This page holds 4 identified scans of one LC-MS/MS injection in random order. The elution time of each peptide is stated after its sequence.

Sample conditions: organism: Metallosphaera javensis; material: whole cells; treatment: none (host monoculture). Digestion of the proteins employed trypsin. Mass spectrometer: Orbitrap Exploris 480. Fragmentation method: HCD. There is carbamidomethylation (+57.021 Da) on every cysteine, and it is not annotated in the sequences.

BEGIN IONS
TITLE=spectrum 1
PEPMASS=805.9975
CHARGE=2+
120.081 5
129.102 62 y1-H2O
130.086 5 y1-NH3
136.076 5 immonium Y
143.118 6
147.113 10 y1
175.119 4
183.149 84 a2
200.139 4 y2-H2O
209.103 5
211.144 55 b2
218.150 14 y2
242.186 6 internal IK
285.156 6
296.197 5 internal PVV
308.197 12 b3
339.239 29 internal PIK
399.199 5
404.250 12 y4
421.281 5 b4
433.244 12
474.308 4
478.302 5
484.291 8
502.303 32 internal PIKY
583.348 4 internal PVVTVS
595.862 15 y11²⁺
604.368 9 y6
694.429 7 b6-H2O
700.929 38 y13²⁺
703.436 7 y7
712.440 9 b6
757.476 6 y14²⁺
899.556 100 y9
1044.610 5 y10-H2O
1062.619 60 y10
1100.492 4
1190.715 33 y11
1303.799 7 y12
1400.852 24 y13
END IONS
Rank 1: PLPIKYPVVTVSVAK
Confidence: 0.99
Elution time: 53.2 minutes

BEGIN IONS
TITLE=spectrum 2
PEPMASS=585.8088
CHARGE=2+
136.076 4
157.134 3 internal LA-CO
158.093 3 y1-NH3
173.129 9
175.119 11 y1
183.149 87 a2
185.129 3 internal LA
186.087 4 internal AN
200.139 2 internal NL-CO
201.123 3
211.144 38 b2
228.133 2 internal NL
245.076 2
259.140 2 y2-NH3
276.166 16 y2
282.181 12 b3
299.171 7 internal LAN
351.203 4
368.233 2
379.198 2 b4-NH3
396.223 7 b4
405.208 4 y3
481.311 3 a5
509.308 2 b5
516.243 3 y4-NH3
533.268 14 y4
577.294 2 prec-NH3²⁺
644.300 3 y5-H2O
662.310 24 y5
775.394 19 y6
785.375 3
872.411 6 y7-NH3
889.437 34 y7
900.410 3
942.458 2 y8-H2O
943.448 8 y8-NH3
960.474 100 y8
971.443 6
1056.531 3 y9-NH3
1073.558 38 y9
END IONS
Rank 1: PLANLEQETR
Confidence: 0.99
Elution time: 44.8 minutes

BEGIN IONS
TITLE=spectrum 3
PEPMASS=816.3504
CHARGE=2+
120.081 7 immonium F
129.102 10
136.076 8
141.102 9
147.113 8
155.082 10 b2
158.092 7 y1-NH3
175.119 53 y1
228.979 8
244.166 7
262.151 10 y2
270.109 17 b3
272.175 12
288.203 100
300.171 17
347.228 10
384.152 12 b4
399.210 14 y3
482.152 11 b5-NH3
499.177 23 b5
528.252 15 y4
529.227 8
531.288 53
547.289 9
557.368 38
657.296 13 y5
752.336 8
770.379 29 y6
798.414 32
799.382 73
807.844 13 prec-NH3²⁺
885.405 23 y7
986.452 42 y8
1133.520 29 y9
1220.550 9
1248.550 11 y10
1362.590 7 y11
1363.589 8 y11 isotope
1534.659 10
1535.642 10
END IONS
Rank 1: PGDNDFTDLEEHSR
Confidence: 0.99
Elution time: 32.8 minutes

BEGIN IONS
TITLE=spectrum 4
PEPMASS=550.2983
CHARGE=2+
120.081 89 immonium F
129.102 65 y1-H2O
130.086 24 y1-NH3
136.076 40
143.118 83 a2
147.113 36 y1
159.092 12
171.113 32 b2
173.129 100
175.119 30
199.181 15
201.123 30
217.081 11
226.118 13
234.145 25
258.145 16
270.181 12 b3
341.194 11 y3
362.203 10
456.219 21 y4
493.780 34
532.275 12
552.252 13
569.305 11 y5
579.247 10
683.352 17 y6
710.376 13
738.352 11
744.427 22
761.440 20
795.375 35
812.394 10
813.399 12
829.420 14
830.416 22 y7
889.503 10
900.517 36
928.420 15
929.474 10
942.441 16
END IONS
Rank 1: GIVFNIN(+0.98)GHK
Confidence: 0.99
Elution time: 37.9 minutes